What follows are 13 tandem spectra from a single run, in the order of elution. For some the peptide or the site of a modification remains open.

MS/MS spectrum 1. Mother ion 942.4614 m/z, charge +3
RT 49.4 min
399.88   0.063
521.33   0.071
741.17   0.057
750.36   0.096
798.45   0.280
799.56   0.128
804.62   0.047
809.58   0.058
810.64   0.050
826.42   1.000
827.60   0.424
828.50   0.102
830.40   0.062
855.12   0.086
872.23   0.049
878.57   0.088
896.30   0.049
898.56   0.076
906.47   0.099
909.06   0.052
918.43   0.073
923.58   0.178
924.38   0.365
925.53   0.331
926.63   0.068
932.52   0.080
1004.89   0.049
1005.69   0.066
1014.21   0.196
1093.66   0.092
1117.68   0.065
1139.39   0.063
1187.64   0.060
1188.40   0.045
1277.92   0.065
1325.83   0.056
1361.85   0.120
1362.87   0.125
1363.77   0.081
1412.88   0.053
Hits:
1. TKDQPDGSSLSPAQSPSQSQPPAASSLR picked at isotope +1, probability 75%
Assigned peaks: 399.88 = y8++ | 750.36 = b15++ | 798.45 = y8+ | 799.56 = y8+ isotope | 855.12 = y17++ | 906.47 = b18++ | 1014.21 = b20++

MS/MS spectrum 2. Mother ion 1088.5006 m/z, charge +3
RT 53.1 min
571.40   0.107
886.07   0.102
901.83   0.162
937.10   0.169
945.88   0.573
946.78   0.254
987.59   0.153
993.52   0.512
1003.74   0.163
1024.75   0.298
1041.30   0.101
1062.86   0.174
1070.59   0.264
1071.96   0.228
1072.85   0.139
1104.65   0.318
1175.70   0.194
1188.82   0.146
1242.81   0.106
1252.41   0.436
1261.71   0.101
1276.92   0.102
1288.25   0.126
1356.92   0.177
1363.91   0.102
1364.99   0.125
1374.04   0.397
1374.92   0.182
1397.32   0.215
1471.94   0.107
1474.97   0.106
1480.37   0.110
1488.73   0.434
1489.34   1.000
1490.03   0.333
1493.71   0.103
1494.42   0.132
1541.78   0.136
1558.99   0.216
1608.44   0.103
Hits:
1. AAGSPSSSDQDEKLPGQDESTAGTSEQNDILK picked at isotope +1, probability 80%
2. AAGSPSSSDQDEKLPGQ[Deamidated]DESTAGTSEQNDILK, probability 5%
A deamidated peptide is hard to tell from a heavier isotope of the unmodified one.
Assigned peaks (first sequence): 886.07 = b18++ | 945.88 = y18++ | 1003.74 = b11+ | 1041.30 = y30+++ | 1104.65 = y10+ | 1175.70 = y11+ | 1242.81 = b13-H2O+ | 1252.41 = y23++ | 1276.92 = y12+ | 1356.92 = b14-NH3+ | 1363.91 = y13+ | 1374.04 = b14+ | 1374.92 = b14+ isotope | 1474.97 = y14-H2O+ | 1488.73 = y28++ | 1558.99 = b31++

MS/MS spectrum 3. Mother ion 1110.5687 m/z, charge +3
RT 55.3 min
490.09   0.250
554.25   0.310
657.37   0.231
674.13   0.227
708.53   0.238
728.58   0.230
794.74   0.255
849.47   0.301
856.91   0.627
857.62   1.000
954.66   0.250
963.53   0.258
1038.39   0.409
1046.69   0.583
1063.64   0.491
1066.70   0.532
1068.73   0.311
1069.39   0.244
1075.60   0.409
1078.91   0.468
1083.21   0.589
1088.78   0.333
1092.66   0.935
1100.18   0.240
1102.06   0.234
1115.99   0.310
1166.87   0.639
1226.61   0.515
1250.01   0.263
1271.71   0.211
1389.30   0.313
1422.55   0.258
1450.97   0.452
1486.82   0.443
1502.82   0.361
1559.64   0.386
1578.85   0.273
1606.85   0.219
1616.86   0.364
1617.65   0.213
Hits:
1. APQQQPPPQQPPPPQPPPQQPPPPPSYSPAR picked at isotope +1, probability 30%
2. APQQQPPPQQPPPPQPPPQ[Deamidated]QPPPPPSYSPAR, probability 5%
3. APQQQPPPQQPPPPQPPPQQ[Deamidated]PPPPPSYSPAR, probability 5%
Assigned peaks (first sequence): 856.91 = y16++ | 857.62 = b16++ | 954.66 = b18++ | 1066.70 = y20++ | 1068.73 = y10+ | 1616.86 = b15+

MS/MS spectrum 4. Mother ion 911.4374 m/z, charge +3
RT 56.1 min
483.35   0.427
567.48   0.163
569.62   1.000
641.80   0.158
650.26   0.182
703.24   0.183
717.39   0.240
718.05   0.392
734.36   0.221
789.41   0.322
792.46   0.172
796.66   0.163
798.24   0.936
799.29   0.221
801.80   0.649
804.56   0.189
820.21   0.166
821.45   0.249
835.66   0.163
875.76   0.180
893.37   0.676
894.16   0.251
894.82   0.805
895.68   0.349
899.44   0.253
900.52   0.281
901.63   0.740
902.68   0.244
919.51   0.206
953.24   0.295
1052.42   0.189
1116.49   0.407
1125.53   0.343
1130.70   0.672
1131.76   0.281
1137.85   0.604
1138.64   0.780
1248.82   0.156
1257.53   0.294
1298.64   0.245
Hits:
1. DRAEEPMATEPAPAGAPGDLGSQ[Deamidated]PPAAK, probability 25%
2. DRAEEPMATEPAPAGAPGDLGSQPPAAK picked at isotope +1, probability 10%
Assigned peaks (first sequence): 483.35 = y5+ | 718.05 = y16++ | 798.24 = b16++ | 801.80 = y18++ | 900.52 = b8+ | 1125.53 = b23++ | 1138.64 = y12+ | 1298.64 = b12+

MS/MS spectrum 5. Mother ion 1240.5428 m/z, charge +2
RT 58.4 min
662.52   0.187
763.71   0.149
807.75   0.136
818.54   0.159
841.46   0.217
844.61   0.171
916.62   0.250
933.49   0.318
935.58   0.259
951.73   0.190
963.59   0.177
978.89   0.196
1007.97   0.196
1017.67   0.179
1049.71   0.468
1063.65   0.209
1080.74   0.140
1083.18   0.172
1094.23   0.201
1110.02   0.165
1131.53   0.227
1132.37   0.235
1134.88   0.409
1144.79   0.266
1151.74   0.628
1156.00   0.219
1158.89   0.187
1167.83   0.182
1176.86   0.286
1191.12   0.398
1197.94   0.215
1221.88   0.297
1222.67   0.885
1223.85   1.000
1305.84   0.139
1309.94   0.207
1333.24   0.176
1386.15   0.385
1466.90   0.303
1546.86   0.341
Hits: unknown

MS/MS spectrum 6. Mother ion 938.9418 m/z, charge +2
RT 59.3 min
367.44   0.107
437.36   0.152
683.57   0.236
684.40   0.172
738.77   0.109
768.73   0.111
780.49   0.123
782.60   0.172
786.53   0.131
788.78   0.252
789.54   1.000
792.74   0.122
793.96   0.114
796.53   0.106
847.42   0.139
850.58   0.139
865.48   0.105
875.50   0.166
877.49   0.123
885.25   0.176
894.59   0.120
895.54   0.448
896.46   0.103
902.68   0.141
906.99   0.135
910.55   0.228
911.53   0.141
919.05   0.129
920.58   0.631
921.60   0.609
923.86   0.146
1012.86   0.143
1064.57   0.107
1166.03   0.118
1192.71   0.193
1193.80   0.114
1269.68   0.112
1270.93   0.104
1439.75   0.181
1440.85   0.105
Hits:
1. WLHGLESQIQ[Deamidated]SDDYGK, probability 50%
2. WLHGLESQIQSDDYGK picked at isotope +1, probability 25%
A deamidated peptide is hard to tell from a heavier isotope of the unmodified one.
Assigned peaks (first sequence): 367.44 = y3+ | 437.36 = b3+ | 789.54 = y14++ | 1064.57 = b9+

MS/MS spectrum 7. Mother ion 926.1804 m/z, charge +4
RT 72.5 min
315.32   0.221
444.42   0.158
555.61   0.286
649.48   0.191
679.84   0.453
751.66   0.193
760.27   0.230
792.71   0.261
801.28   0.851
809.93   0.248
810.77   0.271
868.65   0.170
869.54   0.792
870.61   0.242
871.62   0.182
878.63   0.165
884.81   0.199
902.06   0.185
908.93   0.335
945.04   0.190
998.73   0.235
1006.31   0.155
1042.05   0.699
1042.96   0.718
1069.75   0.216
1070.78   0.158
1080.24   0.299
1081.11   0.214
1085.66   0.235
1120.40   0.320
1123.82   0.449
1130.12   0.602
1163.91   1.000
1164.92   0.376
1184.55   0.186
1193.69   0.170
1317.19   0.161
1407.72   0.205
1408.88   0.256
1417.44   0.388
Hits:
1. TEEQKTEVEETAGSVPAEELVEMDAEPQEAEPAK picked at isotope +1, probability 90%
Assigned peaks: 315.32 = y3+ | 444.42 = y4+ | 809.93 = b15++ | 869.54 = y8+ | 870.61 = y8+ isotope | 998.73 = y9+ | 1042.05 = y19++ | 1069.75 = y10+ | 1070.78 = y10+ isotope | 1120.40 = b21-H2O++ | 1163.91 = y22++ | 1184.55 = y11+ | 1193.69 = b22++ | 1407.72 = b26-H2O++

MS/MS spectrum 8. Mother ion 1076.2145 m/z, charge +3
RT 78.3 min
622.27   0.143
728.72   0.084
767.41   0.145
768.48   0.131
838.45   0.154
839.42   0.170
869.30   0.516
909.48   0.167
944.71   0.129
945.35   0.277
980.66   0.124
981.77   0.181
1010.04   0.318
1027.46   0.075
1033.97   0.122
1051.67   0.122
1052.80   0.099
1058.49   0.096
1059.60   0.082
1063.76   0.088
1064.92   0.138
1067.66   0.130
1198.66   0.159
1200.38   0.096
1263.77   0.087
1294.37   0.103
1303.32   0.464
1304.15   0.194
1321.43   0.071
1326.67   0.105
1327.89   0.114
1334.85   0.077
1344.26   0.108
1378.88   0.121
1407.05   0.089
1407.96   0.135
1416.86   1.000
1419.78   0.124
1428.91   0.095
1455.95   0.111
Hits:
1. AGAPVPEPPKEEQQQALEQFAAAAAHSTPVR picked at isotope +1, probability 20%
2. AGAPVPEPPKEEQQ[Deamidated]QALEQFAAAAAHSTPVR, probability 20%
3. AGAPVPEPPKEEQQQ[Deamidated]ALEQFAAAAAHSTPVR, probability 20%
4. AGAPVPEPPKEEQ[Deamidated]QQALEQFAAAAAHSTPVR, probability 20%
Assigned peaks (first sequence): 622.27 = b7+ | 767.41 = y7+ | 838.45 = y8+ | 909.48 = y9+ | 980.66 = y10+ | 1027.46 = y29-H2O+++ | 1051.67 = y11+ | 1052.80 = y11+ isotope | 1198.66 = y12+ | 1326.67 = y13+ | 1455.95 = y14+

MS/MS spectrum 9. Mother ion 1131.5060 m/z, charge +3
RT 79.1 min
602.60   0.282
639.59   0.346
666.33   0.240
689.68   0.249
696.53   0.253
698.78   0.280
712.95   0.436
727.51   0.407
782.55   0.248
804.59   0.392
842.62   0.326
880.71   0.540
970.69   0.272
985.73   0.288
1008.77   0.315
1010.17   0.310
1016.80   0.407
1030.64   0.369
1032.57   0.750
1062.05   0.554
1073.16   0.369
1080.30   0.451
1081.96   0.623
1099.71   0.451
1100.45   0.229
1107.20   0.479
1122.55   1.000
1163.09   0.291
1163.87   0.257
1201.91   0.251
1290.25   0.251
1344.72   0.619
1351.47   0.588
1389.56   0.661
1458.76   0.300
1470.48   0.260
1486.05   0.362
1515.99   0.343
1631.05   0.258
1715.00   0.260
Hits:
1. SVVGHDVSVSVETQ[Deamidated]GDDWDTDPDFVNDISEK, probability 30%
2. SVVGHDVSVSVETQGDDWDTDPDFVNDISEK picked at isotope +1, probability 30%
3. SVVGHDVSVSVETQGDDWDTDPDFVN[Deamidated]DISEK, probability 5%
Assigned peaks (first sequence): 804.59 = y7+ | 880.71 = b9+ | 1099.71 = y19++ | 1344.72 = b25++ | 1515.99 = b28++

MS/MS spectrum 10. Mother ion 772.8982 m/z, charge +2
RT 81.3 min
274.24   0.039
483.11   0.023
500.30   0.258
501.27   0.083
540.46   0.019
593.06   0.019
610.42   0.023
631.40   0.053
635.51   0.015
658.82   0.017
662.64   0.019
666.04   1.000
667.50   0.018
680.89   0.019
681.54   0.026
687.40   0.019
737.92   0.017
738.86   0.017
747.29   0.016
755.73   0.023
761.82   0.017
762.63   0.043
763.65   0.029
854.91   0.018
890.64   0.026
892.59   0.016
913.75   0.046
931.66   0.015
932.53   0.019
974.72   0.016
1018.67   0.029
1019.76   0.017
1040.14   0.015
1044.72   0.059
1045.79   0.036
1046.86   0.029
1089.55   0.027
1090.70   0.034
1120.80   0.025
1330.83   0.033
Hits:
1. LDLIAQQMMPEVR picked at isotope +1, probability 85%
Assigned peaks: 274.24 = y2+ | 500.30 = y4+ | 501.27 = y4+ isotope | 631.40 = y5+ | 762.63 = y6+ | 890.64 = y7+ | 913.75 = b8+ | 1018.67 = y8+ | 1019.76 = y8+ isotope | 1044.72 = b9+ | 1045.79 = b9+ isotope | 1089.55 = y9+

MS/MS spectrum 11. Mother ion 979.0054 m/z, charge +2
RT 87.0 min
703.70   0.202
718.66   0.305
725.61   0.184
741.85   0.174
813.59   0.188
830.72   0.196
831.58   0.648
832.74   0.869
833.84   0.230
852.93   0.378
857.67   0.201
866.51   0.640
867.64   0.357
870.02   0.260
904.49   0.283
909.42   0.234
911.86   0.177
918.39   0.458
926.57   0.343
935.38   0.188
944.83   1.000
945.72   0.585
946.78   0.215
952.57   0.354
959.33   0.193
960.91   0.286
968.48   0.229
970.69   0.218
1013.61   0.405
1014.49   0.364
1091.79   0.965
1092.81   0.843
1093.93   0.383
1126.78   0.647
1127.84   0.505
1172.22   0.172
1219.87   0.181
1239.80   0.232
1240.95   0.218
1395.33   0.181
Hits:
1. KNAFASVILFGTNNSSSIS, probability 90%
Assigned peaks: 718.66 = b7+ | 813.59 = b8-H2O+ | 831.58 = b8+ | 866.51 = y9+ | 867.64 = y9+ isotope | 944.83 = b9+ | 945.72 = b9+ isotope | 1013.61 = y10+ | 1091.79 = b10+ | 1092.81 = b10+ isotope | 1126.78 = y11+ | 1127.84 = y11+ isotope | 1239.80 = y12+ | 1240.95 = y12+ isotope

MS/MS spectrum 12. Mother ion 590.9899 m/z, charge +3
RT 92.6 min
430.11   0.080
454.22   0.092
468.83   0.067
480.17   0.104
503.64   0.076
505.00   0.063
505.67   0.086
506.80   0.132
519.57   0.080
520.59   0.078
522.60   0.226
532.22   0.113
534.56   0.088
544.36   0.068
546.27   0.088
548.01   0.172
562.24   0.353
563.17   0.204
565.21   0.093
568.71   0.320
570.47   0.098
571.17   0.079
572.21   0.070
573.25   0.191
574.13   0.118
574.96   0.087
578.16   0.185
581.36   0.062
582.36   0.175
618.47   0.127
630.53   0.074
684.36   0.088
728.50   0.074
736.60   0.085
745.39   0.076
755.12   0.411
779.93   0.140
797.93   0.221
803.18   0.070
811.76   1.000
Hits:
1. VLQLYQITQINHGLM, probability 99%
Assigned peaks: 454.22 = b4+ | 544.36 = b9++ | 571.17 = y5+ | 578.16 = y10++ | 684.36 = y6+ | 745.39 = b6+ | 755.12 = b13++ | 779.93 = y13++ | 811.76 = b14++

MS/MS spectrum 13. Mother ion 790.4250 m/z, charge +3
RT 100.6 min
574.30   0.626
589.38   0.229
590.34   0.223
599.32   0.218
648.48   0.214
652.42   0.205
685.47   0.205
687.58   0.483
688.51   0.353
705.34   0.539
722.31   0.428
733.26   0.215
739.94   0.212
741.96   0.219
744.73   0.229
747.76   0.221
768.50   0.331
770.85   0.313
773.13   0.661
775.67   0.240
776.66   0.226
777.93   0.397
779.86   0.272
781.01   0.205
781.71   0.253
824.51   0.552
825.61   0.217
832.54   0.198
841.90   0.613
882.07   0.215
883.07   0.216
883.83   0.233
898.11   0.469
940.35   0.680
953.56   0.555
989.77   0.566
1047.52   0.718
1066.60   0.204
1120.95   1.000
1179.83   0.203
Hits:
1. KFDVN[Deamidated]TSAVQVLIEHIGNLDR, probability 55%
2. KFDVNTSAVQVLIEHIGNLDR picked at isotope +1, probability 30%
3. KFDVNTSAVQ[Deamidated]VLIEHIGNLDR, probability 5%
Assigned peaks (first sequence): 574.30 = y5+ | 589.38 = y16+++ | 652.42 = b12++ | 687.58 = y6+ | 824.51 = y7+ | 825.61 = y7+ isotope | 832.54 = y15++ | 841.90 = b15++ | 883.07 = y16++ | 940.35 = y17++ | 953.56 = y8+ | 1047.52 = y19++ | 1066.60 = y9+ | 1120.95 = y20++ | 1179.83 = y10+

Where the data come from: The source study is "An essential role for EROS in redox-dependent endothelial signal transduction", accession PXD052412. Species: Homo sapiens. Sample conditions: strain: HUVEC; material: cells. Protease for the digest: trypsin. Mass spectrometer: LTQ Orbitrap Elite. Fragmentation method: CID. Fragment masses are of low resolution, good to about 0.5 m/z.